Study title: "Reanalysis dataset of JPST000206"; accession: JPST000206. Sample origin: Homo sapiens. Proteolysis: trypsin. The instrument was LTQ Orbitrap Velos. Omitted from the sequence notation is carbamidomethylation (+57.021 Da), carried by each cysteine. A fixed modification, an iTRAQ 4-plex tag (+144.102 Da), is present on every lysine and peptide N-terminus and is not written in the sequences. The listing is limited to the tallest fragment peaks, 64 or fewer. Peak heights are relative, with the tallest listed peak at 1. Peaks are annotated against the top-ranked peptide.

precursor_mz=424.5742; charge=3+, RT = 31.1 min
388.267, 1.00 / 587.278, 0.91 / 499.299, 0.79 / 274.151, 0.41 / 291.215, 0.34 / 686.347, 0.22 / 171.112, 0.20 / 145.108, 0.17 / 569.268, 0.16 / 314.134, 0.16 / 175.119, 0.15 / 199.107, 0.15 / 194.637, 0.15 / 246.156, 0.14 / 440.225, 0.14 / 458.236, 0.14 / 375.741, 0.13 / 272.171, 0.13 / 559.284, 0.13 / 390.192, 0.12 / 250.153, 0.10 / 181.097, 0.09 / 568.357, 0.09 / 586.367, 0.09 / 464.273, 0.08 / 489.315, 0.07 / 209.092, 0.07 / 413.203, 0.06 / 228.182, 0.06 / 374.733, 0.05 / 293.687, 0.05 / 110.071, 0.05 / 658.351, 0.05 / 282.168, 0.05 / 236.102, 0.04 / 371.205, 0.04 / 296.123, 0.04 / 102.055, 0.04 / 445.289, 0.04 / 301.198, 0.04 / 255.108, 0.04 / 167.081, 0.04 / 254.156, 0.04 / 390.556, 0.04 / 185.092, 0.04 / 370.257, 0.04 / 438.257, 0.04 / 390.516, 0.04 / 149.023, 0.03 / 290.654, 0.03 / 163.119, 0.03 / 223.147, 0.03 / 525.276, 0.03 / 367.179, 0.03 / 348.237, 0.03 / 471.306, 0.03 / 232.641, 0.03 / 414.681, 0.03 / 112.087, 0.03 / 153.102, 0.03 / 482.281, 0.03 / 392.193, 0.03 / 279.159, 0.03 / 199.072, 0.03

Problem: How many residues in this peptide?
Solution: Length: 9 residues.

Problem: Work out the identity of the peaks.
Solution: 102.055: immonium E, 145.108: whole tag, 167.081: int(PS-H2O), 171.112: int(PT-CO), 181.097: int(PT-H2O), 185.092: int(PS), 194.637: y2 2+, 199.107: int(PT), 246.156: a1, 274.151: b1, 291.215: y1, 293.687: y4 2+, 296.123: int(PSE-H2O), 314.134: int(PSE), 370.257: y2-H2O, 371.205: b2, 388.267: y2, 413.203: int(PSEV), 440.225: b3-H2O, 458.236: b3, 471.306: y3-H2O, 489.315: y3, 559.284: a4, 568.357: y4-H2O, 569.268: b4-H2O, 586.367: y4, 587.278: b4, 658.351: a5, 686.347: b5

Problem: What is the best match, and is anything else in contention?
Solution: EPSEVPTPK - very strong